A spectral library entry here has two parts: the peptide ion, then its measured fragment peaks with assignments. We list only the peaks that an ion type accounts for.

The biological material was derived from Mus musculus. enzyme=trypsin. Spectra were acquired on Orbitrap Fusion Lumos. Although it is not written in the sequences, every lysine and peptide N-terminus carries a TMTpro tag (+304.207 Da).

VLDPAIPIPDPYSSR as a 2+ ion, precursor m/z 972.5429
175.119=2.8 <y1+>
183.149=1.2 <int(IP-CO)>
211.144=1.1 <int(IP)>
233.128=1.7 <int(PY-CO)>
261.123=1.6 <int(PY)>
305.214=4.9 <tag ion>
332.156=1.5 <y3-NH3+>
348.155=1.7 <int(PYS)>
376.288=8.0 <a1+>
404.283=18.4 <b1+>
423.223=1.4 <int(PIPD)>
517.366=6.8 <b2+>
591.289=3.4 <y5-H2O+>
609.299=100.0 <y5+>
632.393=39.9 <b3+>
729.446=1.7 <b4+>
772.488=2.2 <a5+>
800.483=11.9 <b5+>
804.352=2.5 <y7-NH3+>
821.378=3.7 <y7+>
885.572=3.5 <a6+>
913.567=11.0 <b6+>
1014.490=1.4 <y9-NH3+>
1031.514=13.7 <y9+>
1123.704=1.4 <b8+>
1144.598=1.7 <y10+>
1294.678=1.2 <y12-H2O+>
1312.689=48.1 <y12+>
1335.784=1.6 <b10+>
1427.718=2.1 <y13+>
1540.797=2.9 <y14+>
Chance of being right: 0.99

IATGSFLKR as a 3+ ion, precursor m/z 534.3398
120.081=29.8 <imm(F)>
175.119=100.0 <y1+>
305.214=63.7 <tag ion>
390.304=20.5 <a1+>
418.299=57.5 <b1+>
647.404=17.5 <b4+>
703.481=11.0 <y3-NH3+>
705.433=10.7 <b8-NH3++>
881.505=23.4 <b6+>
994.596=13.5 <b7+>
1011.623=27.9 <y6+>
1112.673=37.5 <y7+>
1183.711=68.1 <y8+>
Chance of being right: 0.99